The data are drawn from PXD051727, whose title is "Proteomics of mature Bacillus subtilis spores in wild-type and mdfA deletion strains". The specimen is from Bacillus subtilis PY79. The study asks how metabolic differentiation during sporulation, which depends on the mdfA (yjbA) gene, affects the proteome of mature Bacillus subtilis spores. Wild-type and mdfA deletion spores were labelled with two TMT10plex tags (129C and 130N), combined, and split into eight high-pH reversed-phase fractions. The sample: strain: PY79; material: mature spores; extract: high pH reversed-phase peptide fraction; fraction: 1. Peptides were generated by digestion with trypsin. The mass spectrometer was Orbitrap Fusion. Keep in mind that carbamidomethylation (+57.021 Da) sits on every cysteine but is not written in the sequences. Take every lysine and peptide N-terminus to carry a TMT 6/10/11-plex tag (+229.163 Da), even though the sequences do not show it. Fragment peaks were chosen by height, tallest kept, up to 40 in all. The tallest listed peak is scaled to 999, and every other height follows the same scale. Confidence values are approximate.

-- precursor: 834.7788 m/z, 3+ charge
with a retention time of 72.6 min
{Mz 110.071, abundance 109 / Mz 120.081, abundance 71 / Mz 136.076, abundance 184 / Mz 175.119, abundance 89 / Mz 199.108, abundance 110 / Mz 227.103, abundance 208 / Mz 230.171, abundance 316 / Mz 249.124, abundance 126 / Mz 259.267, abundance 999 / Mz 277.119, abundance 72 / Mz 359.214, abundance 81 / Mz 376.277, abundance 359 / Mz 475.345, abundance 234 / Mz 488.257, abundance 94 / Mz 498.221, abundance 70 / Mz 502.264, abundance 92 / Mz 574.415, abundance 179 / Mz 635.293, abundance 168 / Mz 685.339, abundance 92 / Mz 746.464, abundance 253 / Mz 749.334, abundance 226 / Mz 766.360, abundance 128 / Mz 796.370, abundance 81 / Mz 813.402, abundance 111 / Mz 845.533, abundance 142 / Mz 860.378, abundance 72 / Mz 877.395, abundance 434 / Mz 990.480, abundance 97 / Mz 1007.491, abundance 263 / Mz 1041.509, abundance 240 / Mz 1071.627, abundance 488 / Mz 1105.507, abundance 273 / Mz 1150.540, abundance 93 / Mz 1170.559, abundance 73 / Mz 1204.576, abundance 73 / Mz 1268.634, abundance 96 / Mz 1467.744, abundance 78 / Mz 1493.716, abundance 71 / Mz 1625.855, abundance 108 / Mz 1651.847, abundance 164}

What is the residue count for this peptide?
Its length is 18 residues.

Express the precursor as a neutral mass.
Computed: 2501.315 Da. Method: (m/z − 1.00728) × 3.

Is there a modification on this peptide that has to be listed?
Yes. Present: oxidation on M3.

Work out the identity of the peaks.
y1 = 376.277; y2 = 475.345; y3 = 574.415; y5 = 746.464; y6 = 845.533; y8 = 1071.627; b1 = 359.214; b2 = 488.257; b3 = 635.293; b4 = 749.334; b5 = 877.395; b6 = 990.480; b7 = 1105.507; b8 = 1204.576; b4-CH4SO = 685.339; b7-CH4SO = 1041.509; b9-CH4SO = 1268.634; PE-CO internal = 199.108; PE internal = 227.103; PEVGD internal = 498.221; whole tag = 230.171

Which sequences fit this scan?
EEM(+15.99)NQIDVQVPEVGDVVK (prob. 0.99)

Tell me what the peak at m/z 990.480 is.
The annotation at m/z 990.480 is b6, which stands for the first 6 residues (EEMNQI), charge 1+.